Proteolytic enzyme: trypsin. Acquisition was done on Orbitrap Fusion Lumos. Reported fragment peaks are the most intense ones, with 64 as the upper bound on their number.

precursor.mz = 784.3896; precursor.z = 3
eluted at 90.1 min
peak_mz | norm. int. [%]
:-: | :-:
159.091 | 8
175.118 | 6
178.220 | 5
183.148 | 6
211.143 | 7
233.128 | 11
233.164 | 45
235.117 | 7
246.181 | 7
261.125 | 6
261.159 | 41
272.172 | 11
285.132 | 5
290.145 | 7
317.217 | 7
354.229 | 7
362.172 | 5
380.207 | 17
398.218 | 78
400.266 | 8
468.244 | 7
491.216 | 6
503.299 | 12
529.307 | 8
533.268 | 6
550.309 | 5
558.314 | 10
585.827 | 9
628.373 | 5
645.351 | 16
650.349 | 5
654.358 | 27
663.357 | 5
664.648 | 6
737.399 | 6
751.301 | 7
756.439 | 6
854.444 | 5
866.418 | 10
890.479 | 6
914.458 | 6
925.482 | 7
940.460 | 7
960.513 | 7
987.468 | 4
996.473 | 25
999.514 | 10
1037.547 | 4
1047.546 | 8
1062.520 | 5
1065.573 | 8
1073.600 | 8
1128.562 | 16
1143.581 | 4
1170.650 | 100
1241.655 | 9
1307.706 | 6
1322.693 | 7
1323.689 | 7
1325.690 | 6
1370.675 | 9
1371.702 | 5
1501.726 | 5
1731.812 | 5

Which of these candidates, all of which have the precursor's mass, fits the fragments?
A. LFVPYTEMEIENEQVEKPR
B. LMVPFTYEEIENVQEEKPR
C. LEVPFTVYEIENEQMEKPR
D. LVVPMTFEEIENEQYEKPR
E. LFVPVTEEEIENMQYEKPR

A = LFVPYTEMEIENEQVEKPR. The number of matched b and y ions is 15 for A, 8 for B, 4 for C, 4 for D and 7 for E.

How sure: 99%
Fragment annotation: a2 = 233.16 | b2 = 261.16 | y16^2 = 996.47 | y9 = 1128.56 | y2 = 272.17 | y14^2 = 866.42 | y8 = 999.51 | y10 = 1241.66 | y11 = 1370.68 | y3 = 400.27 | y4 = 529.31 | y16^3 = 664.65 | y1 = 175.12 | y6 = 756.44 | y5 = 628.37 | y12 = 1501.73 | y14 = 1731.81 | int. PYT = 362.17 | y16-H2O^2 = 987.47
Likely interfering peptide: LFHPLEQSIWAVK (2+, m/z 784.43): y2 = 246.18 | y3 = 317.22 | b3 = 398.22 | y4 = 503.30 | b6 = 737.40 | y8 = 960.51 | b9 = 1065.57 | y9 = 1073.60 | y10 = 1170.65 | y11 = 1307.71 | b11 = 1322.69